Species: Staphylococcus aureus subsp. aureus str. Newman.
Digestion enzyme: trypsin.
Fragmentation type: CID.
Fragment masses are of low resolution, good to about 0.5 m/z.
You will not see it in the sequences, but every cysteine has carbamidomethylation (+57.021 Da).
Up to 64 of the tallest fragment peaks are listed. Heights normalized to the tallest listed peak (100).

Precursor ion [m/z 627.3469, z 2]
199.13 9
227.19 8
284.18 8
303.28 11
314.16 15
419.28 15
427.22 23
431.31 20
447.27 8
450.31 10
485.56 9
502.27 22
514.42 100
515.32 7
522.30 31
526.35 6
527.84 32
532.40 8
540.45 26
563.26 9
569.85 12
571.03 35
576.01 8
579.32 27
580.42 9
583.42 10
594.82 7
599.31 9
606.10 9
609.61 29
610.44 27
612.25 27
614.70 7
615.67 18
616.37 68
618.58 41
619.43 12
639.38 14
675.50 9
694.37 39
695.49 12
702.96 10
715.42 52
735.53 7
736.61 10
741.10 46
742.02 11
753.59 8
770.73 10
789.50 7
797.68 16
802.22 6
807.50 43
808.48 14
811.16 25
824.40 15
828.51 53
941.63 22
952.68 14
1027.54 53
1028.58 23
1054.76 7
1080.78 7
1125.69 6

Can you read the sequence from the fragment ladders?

At charge 2+, a precursor m/z of 627.3469 gives a neutral mass of 1252.679 Da.

y ions: C-terminus first, starting mass water plus a proton (19.018):
y2 303.28: +284.26 = possibly F + H, or H + M(+15.99), or K/Q + R
y3 450.31: +147.03 = F
y4 579.32: +129.01 = E
y5 694.37: +115.05 = D
y6 807.50: +113.13 = L/I
y8 1027.54: +220.04 = possibly G + Y
What is left from the last y ion to MH+: 226.15 = possibly E + P, or L/I + L/I

The b-ion series, read from the N-terminus, with a start of 1.007 (one proton):
b2 227.19: +226.18 = possibly E + P, or L/I + L/I
b3 284.18: +56.99 = G
b4 447.27: +163.09 = Y
b6 675.50: +228.23 = possibly D + L/I, or E + V, or M + P, or N + N

Result: <gap 226.18>GYLDEF<gap 284.26>, incomplete where a mass is shown. Read L as L or I.

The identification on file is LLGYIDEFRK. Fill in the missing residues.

226.18: LL, 226.168 by calculation
284.26: RK, 284.196 by calculation
Calculated mass 1252.682 Da; observed 1252.679 Da.

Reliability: very strong
Peaks accounted for: y2 = 303.28 | y3 = 450.31 | y4 = 579.32 | y5 = 694.37 | y6 = 807.50 | y8 = 1027.54 | y8^2 = 514.42 | y9^2 = 571.03 | b2 = 227.19 | b3 = 284.18 | b4 = 447.27 | b6 = 675.50 | y6-18 = 789.50 | a2 = 199.13 | a4 = 419.28 | p-18^2 = 618.58 | y4 iso1 = 580.42 | y5 iso1 = 695.49 | y6 iso1 = 808.48 | y8 iso1 = 1028.58